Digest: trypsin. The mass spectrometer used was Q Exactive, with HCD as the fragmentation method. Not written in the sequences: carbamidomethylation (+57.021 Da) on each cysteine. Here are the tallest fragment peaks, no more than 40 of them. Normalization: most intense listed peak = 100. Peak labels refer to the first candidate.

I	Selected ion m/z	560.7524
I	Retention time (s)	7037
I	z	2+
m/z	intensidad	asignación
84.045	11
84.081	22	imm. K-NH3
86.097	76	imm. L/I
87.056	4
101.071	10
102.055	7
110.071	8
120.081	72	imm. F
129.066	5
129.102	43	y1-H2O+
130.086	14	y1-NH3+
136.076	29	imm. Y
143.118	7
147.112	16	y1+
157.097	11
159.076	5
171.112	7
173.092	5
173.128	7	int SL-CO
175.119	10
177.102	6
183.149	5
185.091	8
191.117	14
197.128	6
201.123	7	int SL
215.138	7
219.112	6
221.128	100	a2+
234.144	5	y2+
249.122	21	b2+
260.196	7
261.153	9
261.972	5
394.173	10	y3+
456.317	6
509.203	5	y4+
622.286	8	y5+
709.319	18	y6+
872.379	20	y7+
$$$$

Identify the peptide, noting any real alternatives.
TFYSLDCSK (confident, 99%)

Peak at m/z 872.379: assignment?
The peak at m/z 872.379 is assigned to y7+, which represents the last 7 residues (YSLDCSK), charge 1+.

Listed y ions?
y1, y2, y3, y4, y5, y6 and y7.

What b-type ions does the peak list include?
b2.